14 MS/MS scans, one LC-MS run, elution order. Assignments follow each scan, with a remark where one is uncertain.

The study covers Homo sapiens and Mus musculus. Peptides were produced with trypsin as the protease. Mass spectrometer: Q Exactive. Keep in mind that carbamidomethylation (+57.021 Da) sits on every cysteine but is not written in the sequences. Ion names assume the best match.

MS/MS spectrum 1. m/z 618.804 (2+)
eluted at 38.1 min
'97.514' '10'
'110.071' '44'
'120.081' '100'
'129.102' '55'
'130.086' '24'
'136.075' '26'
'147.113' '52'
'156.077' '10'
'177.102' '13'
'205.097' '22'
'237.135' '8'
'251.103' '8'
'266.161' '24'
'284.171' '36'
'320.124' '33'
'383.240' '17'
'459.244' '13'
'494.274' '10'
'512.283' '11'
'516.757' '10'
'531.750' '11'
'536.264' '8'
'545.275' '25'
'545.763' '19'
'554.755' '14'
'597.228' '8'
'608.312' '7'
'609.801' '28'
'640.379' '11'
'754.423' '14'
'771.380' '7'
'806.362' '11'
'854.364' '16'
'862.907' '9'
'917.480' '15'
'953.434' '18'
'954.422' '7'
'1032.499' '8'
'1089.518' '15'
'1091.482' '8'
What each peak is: 147.113 y1, 284.171 y2, 383.240 y3, 512.283 y4, 640.379 y5, 754.423 y6, 917.480 y7, 459.244 y7++, 1032.499 y8, 516.757 y8++, 1089.518 y9, 545.275 y9++, 205.097 b2, 320.124 b3, 597.228 b5, 854.364 b7, 953.434 b8, 129.102 y1-H2O, 130.086 y1-NH3, 266.161 y2-H2O, 494.274 y4-H2O, 536.264 y9-H2O++, 177.102 a2, 609.801 p-H2O++, 237.135 internal-VH, 110.071 imm(H), 120.081 imm(F), 136.075 imm(Y)
Shortlist:
- FGDYNKEVHK [99%]
Chemical formula: C56H81N15O17
Intensity explained: 84%
Organism: Homo sapiens

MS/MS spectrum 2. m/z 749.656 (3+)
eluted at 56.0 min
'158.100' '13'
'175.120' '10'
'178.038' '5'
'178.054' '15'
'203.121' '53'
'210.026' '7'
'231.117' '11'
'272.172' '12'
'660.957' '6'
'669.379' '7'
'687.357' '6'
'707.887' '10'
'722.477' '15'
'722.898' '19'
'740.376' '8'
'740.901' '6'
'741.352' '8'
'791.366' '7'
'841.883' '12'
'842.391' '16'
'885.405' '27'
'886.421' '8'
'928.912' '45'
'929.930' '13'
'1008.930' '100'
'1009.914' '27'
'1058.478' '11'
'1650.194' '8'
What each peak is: 175.120 y1, 272.172 y2, 687.357 y6, 791.366 y13++, 841.883 y14++, 885.405 y15++, 928.912 y16++, 1008.930 y17++, 1058.478 y18++, 231.117 b2, 203.121 a2, 842.391 y14++ isotope
Shortlist:
- MVCSSTCYRAETNTGQEPR [90%]
Chemical formula: C88H143N29O34S3
Intensity explained: 64%
Organism: Homo sapiens

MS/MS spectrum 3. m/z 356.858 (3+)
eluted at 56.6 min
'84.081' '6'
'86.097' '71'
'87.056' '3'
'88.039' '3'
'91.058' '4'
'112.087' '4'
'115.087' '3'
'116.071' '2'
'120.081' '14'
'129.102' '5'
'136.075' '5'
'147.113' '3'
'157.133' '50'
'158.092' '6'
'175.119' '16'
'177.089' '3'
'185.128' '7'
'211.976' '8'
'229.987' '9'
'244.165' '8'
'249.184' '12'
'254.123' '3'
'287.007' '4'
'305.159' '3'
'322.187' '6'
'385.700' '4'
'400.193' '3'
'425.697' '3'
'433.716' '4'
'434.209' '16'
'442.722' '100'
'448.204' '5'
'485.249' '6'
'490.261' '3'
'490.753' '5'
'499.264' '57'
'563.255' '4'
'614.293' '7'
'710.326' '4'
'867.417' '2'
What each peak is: 175.119 y1, 322.187 y2, 485.249 y3, 614.293 y4, 385.700 y5++, 442.722 y6++, 499.264 y7++, 185.128 b2, 158.092 y1-NH3, 305.159 y2-NH3, 867.417 y6-NH3, 433.716 y6-H2O++, 434.209 y6-NH3++, 490.261 y7-H2O++, 490.753 y7-NH3++, 157.133 a2, 400.193 internal-NRE, 563.255 internal-NREY, 86.097 imm(L/I), 87.056 imm(N), 112.087 imm(R-NH3), 120.081 imm(F), 136.075 imm(Y)
Shortlist:
- ALNREYFR [99%]
Chemical formula: C48H73N15O13
Intensity explained: 82%
Organism: Homo sapiens

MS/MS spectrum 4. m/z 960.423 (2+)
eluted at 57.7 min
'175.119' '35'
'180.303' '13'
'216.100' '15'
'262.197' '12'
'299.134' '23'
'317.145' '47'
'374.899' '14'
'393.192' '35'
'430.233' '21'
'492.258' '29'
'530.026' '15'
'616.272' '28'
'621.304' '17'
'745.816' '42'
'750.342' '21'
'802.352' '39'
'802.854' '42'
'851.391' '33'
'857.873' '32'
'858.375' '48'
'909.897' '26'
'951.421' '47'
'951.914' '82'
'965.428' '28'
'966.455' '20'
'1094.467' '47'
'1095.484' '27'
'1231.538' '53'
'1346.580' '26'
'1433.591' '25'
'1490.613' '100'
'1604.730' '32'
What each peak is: 175.119 y1, 393.192 y3, 492.258 y4, 621.304 y5, 750.342 y6, 851.391 y7, 965.428 y8, 1094.467 y9, 1231.538 y10, 616.272 y10++, 1433.591 y12, 1490.613 y13, 745.816 y13++, 802.352 y14++, 909.897 y16++, 317.145 b3, 430.233 b4, 857.873 y15-NH3++, 299.134 b3-H2O, 951.421 p-H2O++, 951.914 p-NH3++, 216.100 internal-SQ, 802.854 y14++ isotope, 858.375 y15-NH3++ isotope
Shortlist:
- TSQLGSDHENTEEVSMR [99%]
Chemical formula: C75H122N24O33S
Intensity explained: 85%
Organism: Homo sapiens

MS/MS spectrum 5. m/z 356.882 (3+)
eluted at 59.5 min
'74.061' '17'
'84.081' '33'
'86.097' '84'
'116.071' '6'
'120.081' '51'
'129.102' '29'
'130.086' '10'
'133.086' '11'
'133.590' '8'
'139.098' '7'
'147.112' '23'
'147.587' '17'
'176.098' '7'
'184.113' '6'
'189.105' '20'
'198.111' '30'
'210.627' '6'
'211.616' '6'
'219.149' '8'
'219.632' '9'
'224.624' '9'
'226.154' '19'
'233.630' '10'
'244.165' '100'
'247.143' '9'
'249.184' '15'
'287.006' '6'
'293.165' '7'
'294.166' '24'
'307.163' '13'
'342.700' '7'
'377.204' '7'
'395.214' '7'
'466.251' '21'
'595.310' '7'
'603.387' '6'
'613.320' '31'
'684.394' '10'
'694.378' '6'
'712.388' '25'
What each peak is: 147.112 y1, 74.061 y1++, 244.165 y2, 613.320 b6, 129.102 y1-H2O, 130.086 y1-NH3, 226.154 y2-H2O, 595.310 b6-H2O, 84.081 imm(K-NH3), 86.097 imm(L/I)
Shortlist:
- IAPTTELVPK [90%]
Chemical formula: C49H85N11O15
Intensity explained: 49%
Organism: Homo sapiens

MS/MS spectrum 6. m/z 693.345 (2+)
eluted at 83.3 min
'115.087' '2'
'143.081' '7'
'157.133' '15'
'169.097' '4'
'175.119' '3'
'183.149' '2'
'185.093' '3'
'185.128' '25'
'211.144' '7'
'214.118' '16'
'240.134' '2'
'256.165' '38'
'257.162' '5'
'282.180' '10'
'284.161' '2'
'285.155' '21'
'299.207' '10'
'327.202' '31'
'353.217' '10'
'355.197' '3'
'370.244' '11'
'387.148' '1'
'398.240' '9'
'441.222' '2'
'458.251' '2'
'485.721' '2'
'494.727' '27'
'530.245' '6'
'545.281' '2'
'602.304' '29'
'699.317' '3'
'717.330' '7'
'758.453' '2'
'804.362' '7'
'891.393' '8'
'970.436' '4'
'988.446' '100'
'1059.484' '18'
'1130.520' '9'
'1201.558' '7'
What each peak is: 175.119 y1, 988.446 y14, 494.727 y14++, 1059.484 y15, 530.245 y15++, 1130.520 y16, 143.081 b2, 256.165 b3, 327.202 b4, 398.240 b5, 970.436 y14-H2O, 485.721 y14-H2O++, 115.087 a2, 299.207 a4, 370.244 a5, 157.133 internal-AL-CO, 185.128 internal-AL, 214.118 internal-AAA
Shortlist:
- AALAAAGGAGGGGGGAGSR [90%]
Chemical formula: C54H92N22O21
Intensity explained: 70%
Organism: Mus musculus

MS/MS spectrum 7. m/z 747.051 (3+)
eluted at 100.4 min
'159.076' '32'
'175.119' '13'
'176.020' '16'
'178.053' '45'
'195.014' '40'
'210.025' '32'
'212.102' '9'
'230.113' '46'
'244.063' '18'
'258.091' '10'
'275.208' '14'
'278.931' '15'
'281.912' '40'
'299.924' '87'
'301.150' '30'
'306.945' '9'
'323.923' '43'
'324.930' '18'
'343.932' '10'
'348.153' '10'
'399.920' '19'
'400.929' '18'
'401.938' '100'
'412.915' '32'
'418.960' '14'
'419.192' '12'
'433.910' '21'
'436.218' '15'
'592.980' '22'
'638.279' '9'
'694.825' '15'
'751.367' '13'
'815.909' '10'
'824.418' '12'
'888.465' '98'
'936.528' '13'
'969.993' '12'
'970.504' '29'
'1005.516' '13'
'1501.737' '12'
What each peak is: 275.208 y2, 888.465 y14++, 969.993 y15++, 1005.516 y16++, 159.076 b2, 230.113 b3, 301.150 b4, 212.102 b3-H2O
Shortlist:
- TGAAYPCFCSPQRLELLKK [90%]
Chemical formula: C99H159N27O28S2
Intensity explained: 25%
Organism: Homo sapiens

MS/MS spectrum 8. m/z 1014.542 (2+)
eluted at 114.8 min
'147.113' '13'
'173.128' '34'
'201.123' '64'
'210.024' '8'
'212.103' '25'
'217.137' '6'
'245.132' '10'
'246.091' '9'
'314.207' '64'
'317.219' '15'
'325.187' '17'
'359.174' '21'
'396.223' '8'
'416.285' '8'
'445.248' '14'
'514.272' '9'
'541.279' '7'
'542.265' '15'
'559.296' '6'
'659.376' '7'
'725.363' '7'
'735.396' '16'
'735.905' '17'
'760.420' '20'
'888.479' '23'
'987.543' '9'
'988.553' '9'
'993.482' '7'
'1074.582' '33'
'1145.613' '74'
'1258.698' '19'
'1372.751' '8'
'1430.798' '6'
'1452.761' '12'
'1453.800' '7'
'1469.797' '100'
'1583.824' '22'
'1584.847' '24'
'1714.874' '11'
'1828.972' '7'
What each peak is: 147.113 y1, 317.219 y3, 416.285 y4, 659.376 y6, 760.420 y7, 888.479 y8, 987.543 y9, 1074.582 y10, 1145.613 y11, 1258.698 y12, 1372.751 y13, 1469.797 y14, 735.396 y14++, 1583.824 y15, 1714.874 y16, 201.123 b2, 314.207 b3, 445.248 b4, 559.296 b5, 1452.761 y14-NH3, 541.279 b5-H2O, 542.265 b5-NH3, 173.128 a2, 212.103 internal-NP, 217.137 internal-LM-CO, 245.132 internal-LM, 246.091 internal-MN, 325.187 internal-PNI, 359.174 internal-LMN, 396.223 internal-PNIA, 735.905 y14++ isotope, 988.553 y9 isotope
Shortlist:
- TVLMNPNIASVQTNEVGLK [99%]
Chemical formula: C87H150N24O29S
Intensity explained: 90%

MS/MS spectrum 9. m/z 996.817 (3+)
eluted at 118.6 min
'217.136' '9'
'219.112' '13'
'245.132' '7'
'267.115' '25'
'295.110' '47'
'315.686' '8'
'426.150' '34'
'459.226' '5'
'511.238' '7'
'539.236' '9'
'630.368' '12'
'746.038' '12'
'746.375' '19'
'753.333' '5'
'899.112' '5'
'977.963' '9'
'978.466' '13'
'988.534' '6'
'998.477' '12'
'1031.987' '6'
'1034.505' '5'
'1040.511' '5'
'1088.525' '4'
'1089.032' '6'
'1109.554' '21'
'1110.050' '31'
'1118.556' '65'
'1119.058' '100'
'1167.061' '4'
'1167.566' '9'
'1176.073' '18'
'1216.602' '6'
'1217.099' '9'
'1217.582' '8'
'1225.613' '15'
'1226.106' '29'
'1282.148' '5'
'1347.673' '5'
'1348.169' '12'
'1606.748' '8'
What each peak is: 630.368 y5, 315.686 y5++, 977.963 y18++, 1118.556 y21++, 1176.073 y22++, 1225.613 y23++, 1282.148 y24++, 1347.673 y25++, 295.110 b2, 426.150 b3, 539.236 b4, 753.333 b6, 1034.505 b9, 1109.554 y21-H2O++, 1110.050 y21-NH3++, 1167.061 y22-H2O++, 1167.566 y22-NH3++, 1216.602 y23-H2O++, 1217.099 y23-NH3++, 1031.987 b20-H2O++, 267.115 a2, 511.238 a4, 217.136 internal-MI-CO, 245.132 internal-MI, 459.226 internal-MIVD, 978.466 y18++ isotope, 1119.058 y21++ isotope, 1226.106 y23++ isotope, 1348.169 y25++ isotope
Shortlist:
- YMMIVDPAISSSGPAGSYRPYDEGLRR [90%]
Chemical formula: C130H202N36O41S2
Intensity explained: 85%
Organism: Homo sapiens

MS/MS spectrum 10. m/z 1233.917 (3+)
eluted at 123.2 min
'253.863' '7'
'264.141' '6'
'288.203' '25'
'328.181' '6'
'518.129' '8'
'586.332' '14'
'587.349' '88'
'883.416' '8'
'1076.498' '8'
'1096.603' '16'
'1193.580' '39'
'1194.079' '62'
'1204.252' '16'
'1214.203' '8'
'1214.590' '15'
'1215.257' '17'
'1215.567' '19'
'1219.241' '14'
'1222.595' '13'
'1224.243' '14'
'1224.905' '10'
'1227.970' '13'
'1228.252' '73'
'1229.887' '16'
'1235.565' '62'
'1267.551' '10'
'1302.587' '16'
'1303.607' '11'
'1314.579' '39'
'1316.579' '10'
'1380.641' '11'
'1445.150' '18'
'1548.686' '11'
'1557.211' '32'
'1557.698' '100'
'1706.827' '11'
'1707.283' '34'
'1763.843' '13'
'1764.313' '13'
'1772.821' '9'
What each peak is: 288.203 y2, 587.349 y5, 1096.603 y10, 1193.580 y21++, 1557.698 y27++, 1764.313 y31++, 586.332 b6, 1314.579 b12, 1302.587 b23++, 1557.211 b28++, 1548.686 b28-NH3++, 1228.252 p-NH3+++, 1194.079 y21++ isotope
Shortlist:
- ATSLGRPEEEEDELAHRCSSFMAPPVTDLGELR [60%]

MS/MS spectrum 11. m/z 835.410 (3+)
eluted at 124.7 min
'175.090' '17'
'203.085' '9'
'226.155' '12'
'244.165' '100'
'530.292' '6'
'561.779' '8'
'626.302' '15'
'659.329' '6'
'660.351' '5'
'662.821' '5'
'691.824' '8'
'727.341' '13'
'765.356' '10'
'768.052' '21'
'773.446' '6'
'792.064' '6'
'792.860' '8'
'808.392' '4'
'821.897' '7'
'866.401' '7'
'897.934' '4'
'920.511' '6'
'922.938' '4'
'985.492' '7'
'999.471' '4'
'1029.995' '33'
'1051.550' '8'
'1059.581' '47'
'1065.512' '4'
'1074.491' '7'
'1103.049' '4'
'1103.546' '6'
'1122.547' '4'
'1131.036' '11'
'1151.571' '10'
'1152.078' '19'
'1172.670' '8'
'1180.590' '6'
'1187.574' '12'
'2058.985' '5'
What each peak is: 244.165 y2, 660.351 y6, 773.446 y7, 920.511 y8, 1051.550 y9, 1180.590 y10, 659.329 y11++, 1103.049 y19++, 1151.571 y20++, 768.052 y20+++, 203.085 b2, 1074.491 b10, 1187.574 b11, 662.821 b12++, 727.341 b13++, 792.860 b14++, 866.401 b15++, 922.938 b16++, 1131.036 b20++, 226.155 y2-H2O, 175.090 a2, 1103.546 y19++ isotope, 1152.078 y20++ isotope
Shortlist:
- MAPSAEERTTIHEMFLSTLDPK [90%]
Chemical formula: C108H174N28O36S2
Intensity explained: 63%
Organism: Homo sapiens

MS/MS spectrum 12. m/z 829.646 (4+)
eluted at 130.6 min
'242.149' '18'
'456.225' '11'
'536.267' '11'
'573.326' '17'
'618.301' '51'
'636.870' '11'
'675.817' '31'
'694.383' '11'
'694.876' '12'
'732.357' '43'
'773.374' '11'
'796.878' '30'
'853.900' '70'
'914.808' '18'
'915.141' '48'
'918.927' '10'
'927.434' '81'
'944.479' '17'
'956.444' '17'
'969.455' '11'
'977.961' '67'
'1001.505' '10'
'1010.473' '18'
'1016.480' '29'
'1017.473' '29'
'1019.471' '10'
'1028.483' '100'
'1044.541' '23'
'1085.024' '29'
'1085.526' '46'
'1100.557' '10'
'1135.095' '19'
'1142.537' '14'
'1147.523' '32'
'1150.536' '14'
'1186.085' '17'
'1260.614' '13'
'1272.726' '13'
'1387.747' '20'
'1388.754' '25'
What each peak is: 618.301 y10++, 675.817 y11++, 732.357 y12++, 796.878 y13++, 853.900 y14++, 927.434 y15++, 977.961 y16++, 1028.483 y17++, 1085.024 y18++, 1150.536 y19++, 1016.480 b9, 1147.523 b10, 1260.614 b11, 773.374 y6-NH3, 918.927 y15-NH3++, 969.455 y16-NH3++, 1019.471 y17-H2O++, 242.149 internal-IQ, 1085.526 y18++ isotope
Shortlist:
- LKEAQNTCAMLTTFNEIDMSNIQEMRAR [90%]
Chemical formula: C136H227N41O47S4
Intensity explained: 65%
Organism: Homo sapiens

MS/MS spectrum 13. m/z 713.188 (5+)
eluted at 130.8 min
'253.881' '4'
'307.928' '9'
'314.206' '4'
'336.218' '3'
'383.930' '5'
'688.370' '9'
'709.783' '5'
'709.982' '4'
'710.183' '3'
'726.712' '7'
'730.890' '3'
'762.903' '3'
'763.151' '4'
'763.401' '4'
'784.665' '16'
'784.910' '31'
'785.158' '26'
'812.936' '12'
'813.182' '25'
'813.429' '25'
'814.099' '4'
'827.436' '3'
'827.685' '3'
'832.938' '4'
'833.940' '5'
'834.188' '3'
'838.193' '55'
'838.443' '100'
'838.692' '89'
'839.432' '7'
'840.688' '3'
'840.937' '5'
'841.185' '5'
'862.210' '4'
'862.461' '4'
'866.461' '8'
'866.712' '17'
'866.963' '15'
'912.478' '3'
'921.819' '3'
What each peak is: 336.218 y6++, 832.938 y15++, 688.370 y18+++, 726.712 y19+++, 813.429 y21+++, 921.819 y24+++, 314.206 b3, 862.461 b15-H2O++, 709.783 p-NH3^5, 709.982 p-NH3^5 isotope, 710.183 p-NH3^5 2nd isotope
Shortlist:
- VLTLSERPLDFLDLERPPTTPQNEEIRAVGR [60%]

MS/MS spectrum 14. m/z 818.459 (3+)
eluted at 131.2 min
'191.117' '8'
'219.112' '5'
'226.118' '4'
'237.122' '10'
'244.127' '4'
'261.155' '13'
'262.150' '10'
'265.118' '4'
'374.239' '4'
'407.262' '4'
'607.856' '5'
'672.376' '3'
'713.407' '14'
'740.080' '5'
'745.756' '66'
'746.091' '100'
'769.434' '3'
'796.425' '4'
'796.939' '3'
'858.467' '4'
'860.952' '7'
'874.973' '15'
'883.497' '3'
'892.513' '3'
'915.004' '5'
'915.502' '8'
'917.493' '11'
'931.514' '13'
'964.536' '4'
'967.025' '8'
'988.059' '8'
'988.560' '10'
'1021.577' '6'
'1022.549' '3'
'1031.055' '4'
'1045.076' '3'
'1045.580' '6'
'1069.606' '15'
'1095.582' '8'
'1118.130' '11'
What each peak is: 261.155 y2, 374.239 y3, 607.856 y10++, 672.376 y11++, 858.467 y14++, 915.004 y15++, 964.536 y16++, 1069.606 y18++, 713.407 y18+++, 1118.130 y19++, 745.756 y19+++, 769.434 y20+++, 219.112 b2, 244.127 y2-NH3, 191.117 a2, 746.091 y19+++ isotope, 915.502 y15++ isotope
Shortlist:
- FAPPLVIKEDELRESIEIINK [90%]
Chemical formula: C112H185N27O34
Intensity explained: 64%
Organism: Homo sapiens